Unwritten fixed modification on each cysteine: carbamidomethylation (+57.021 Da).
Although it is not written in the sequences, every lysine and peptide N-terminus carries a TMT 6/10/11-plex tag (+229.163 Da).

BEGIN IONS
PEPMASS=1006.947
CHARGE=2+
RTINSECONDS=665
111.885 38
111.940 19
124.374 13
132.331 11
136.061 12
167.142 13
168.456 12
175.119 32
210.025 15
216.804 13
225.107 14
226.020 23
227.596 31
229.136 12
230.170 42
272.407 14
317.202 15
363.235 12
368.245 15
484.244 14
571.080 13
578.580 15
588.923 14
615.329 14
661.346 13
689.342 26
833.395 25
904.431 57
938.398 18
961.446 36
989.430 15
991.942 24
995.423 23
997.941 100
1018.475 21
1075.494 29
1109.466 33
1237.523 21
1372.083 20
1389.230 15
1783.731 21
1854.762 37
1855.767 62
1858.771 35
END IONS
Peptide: SGGGGGSSGAGGGPSCGTSSSR, high
Calculated mass: 2011.8816 Da; Protein's organism: Mus musculus; Measured neutral mass: 2011.879 Da; Order taken from the database: G2-S7, P14-S21
Fragment assignments: {"y1": 175.119, "whole tag": 230.170, "b1": 317.202, "a7": 661.346, "b7": 689.342, "b9": 833.395, "b10": 904.431, "y9": 938.398, "b11": 961.446, "y10": 995.423, "parent-H2O(2+)": 997.941, "b12": 1018.475, "b13": 1075.494, "y12": 1109.466, "y14": 1237.523}

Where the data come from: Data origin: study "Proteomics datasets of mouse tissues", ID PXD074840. The sample was obtained from Mus musculus. Sample details: strain: C57BL/6N; sex: male and female mixed in TMT set. The enzyme used for digestion was trypsin. Acquisition details: instrument Orbitrap Exploris 240, fragmentation HCD.